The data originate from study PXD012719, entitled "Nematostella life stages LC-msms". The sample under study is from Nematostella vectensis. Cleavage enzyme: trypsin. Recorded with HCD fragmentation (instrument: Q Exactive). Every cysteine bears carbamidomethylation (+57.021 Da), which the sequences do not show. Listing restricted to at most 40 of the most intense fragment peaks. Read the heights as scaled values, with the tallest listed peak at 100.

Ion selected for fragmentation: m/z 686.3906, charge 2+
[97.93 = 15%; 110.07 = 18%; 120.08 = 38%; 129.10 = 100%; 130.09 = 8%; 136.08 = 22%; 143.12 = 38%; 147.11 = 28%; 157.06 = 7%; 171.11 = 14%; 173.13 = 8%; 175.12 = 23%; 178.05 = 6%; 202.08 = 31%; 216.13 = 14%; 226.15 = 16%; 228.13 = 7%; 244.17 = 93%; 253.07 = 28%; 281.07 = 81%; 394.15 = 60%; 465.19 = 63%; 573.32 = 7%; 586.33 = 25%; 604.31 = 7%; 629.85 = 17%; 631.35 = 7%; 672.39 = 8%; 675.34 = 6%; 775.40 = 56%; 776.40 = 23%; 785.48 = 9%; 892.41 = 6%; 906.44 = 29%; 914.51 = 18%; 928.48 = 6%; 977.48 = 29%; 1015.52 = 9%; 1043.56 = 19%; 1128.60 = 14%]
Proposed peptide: LSKEELVSEIPK [very strong]
PTMs: none
Molecular formula: C61H106N14O21
Error: +0.7 ppm
Explained intensity: 37%
Bonds covered: 10 of 11
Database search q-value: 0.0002
Protein: D-3-phosphoglycerate dehydrogenase (NEMVEDRAFT_v1g170150, A7SFV8)
Organism: Nematostella vectensis
Measured neutral mass: 1370.767 Da
Residues the ladder does not order: S8-E9
Peak assignments: y(1)-H2O (129.10) | y(1)-NH3 (130.09) | y(1) (147.11) | a(2) (173.13) | y(2)-H2O (226.15) | y(2) (244.17) | y(5) (573.32) | y(10)++ (586.33) | y(11)++ (629.85) | y(6) (672.39) | y(7) (785.48) | y(8) (914.51) | b(9) (1015.52) | y(9) (1043.56) | b(10) (1128.60)